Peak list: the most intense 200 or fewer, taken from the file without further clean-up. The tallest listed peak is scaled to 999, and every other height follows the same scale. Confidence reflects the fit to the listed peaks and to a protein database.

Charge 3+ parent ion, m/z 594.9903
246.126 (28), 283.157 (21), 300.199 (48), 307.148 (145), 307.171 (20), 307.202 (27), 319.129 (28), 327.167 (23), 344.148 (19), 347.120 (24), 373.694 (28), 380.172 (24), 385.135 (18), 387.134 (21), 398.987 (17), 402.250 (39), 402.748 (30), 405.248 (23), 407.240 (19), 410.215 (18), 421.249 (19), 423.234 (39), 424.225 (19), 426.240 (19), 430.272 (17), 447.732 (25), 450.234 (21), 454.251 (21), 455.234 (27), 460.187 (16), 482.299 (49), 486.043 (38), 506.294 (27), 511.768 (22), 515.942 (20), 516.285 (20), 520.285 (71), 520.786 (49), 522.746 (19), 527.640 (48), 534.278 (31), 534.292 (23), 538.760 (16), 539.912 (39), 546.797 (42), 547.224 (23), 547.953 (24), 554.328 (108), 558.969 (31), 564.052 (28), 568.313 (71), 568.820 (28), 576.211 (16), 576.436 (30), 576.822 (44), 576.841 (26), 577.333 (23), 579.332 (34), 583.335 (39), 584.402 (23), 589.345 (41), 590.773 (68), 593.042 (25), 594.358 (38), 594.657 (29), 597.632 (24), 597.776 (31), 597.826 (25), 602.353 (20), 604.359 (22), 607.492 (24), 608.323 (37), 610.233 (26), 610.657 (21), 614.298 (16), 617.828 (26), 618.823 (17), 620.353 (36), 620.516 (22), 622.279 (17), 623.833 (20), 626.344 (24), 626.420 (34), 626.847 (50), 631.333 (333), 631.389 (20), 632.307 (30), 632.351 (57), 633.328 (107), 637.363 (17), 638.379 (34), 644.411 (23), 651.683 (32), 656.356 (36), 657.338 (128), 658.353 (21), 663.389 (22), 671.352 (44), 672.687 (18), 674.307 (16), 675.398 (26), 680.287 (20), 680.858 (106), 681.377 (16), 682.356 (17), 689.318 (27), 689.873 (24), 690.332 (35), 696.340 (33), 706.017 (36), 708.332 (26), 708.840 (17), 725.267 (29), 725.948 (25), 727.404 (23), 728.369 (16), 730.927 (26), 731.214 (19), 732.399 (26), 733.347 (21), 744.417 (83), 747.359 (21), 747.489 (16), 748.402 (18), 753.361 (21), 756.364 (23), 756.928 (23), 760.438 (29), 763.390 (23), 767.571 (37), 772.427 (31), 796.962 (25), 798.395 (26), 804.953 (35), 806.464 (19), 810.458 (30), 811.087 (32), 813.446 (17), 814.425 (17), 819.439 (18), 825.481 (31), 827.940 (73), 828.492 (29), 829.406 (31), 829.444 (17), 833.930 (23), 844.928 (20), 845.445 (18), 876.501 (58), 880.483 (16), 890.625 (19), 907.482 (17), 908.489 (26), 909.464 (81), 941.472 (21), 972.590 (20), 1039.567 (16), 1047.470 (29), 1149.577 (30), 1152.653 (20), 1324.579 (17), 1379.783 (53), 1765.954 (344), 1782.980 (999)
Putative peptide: KIYQSAK[+57.0215]YLPNIC[+57.0215]K
Certainty: high, 90%
Modified residues: carbamidomethylation on K7 and carbamidomethylation on C13
Formula: C81H131N21O22S
Theoretical neutral mass: 1781.9498 Da
Matched intensity: 35%
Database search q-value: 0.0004
Protein match: 2S seed storage protein 3 (AT2S3, P15459)
Organism: Arabidopsis thaliana
Precursor neutral mass: 1781.949 Da
Order taken from the database: I2-Y3, Q4-S5, N11-I12, C13-K14
Fragment ions: 1782.98 prec; 631.33 y5; 307.15 y2; 680.86 y11-H2O++; 744.42 y6; 827.94 y13++; 568.31 b9-NH3++; 520.29 b8++; 876.50 b7; 520.79 b8++ 13C; 576.82 b9++; 546.80 y8++; 620.35 b5; 534.28 y4; 689.87 y11++; 405.25 b3; 511.77 b8-NH3++; 454.25 y7++; 1152.65 b9; 516.29 b4-NH3; 819.44 y13-NH3++; 907.48 y7; 614.30 y5-NH3; 1039.57 b8

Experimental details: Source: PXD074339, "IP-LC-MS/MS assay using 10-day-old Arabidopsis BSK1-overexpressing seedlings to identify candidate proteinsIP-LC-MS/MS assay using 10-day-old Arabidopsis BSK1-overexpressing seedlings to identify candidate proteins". The specimen is from Arabidopsis thaliana. The study seeks proteins that interact with the kinase BSK1 in Arabidopsis. Experimental condition: material: seedlings; time: 10 days; extract: anti-GFP immunoprecipitation. The protease used was trypsin. Acquisition: CID on timsTOF Pro.